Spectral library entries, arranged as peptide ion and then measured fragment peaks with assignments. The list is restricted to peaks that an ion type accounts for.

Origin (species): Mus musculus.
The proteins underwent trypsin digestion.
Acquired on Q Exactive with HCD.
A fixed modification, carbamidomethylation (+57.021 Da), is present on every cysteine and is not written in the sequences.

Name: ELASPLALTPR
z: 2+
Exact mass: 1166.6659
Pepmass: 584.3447
m/z,I(rel),Ion
84.045,0.12,imm(E-H2O)
86.097,0.43,imm(L/I)
102.056,0.20,a1
131.082,0.18,int(AS-CO)
141.066,0.09,int(AS-H2O)
159.077,0.18,int(AS)
175.119,0.19,y1
183.150,0.21,int(PL-CO)
185.092,0.04,int(SP)
211.145,0.15,int(PL)
215.139,0.74,a2
225.124,0.14,b2-H2O
243.135,0.31,b2
255.147,0.04,y2-NH3
272.172,0.18,y2
282.182,0.11,int(PLA)
296.161,0.13,b3-H2O
314.171,0.05,b3
373.220,0.20,y3
383.194,0.12,b4-H2O
384.243,0.24,y7++
427.760,0.04,y8++
486.304,0.21,y4
557.342,0.41,y5
670.423,0.13,y6
767.479,1.00,y7
854.510,0.33,y8
925.547,0.50,y9
Estimated probability: 0.99

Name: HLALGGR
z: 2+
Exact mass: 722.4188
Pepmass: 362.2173
m/z,I(rel),Ion
86.097,0.85,imm(L/I)
110.072,1.00,imm(H)
112.087,0.04,imm(R-NH3)
158.093,0.06,y1-NH3
175.119,0.20,y1
223.155,0.46,a2
242.150,0.02,int(ALG)
251.150,0.38,b2
272.135,0.05,y3-NH3
289.162,0.03,y3
304.176,0.04,b3-H2O
322.188,0.04,b3
353.209,0.03,p-H2O++
402.246,0.06,y4
473.283,0.40,y5
586.368,0.18,y6
Estimated probability: 0.99